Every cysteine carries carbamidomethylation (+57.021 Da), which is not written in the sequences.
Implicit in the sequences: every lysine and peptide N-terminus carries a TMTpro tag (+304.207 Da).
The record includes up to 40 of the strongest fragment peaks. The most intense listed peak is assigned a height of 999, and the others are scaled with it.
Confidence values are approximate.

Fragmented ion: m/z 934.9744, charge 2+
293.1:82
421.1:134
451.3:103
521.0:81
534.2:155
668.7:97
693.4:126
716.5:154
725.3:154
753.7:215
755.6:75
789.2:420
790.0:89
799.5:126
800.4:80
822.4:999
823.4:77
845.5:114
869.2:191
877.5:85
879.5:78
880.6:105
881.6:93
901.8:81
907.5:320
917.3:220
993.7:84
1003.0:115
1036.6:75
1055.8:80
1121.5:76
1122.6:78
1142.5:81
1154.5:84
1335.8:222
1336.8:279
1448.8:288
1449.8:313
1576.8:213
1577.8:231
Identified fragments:
* 293.1 = y2
* 421.1 = y4
* 534.2 = y5
* 716.5 = b4
* 845.5 = b5
* 877.5 = y8
* 1121.5 = b7
* 1335.8 = b9
* 1448.8 = b10
* 1449.8 = b10 M+1
* 1576.8 = b12
* 1577.8 = b12 M+1
Candidates: {"QALVEFEDVLGACN": "very high"}
Matched intensity: 31%; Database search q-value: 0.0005; From protein: Heterogeneous nuclear ribonucleoprotein L (HNRNPL, P14866); Species: Homo sapiens; Measured neutral mass: 1867.934 Da; Order not fixed by the main ion series: Q1-V4, D8-V9, G11-A12, C13-N14

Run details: Species of origin: Homo sapiens. Conditions of this sample: material: retina (macular punch inferior to fovea); mixed in multiplex: post-mortem interval 12 h and 18 h, 7 donors; fraction: high pH fraction 22% acetonitrile. The protease here was trypsin. Precursors were fragmented using CID; instrument: Orbitrap Eclipse. Fragment tolerance: 0.5 m/z.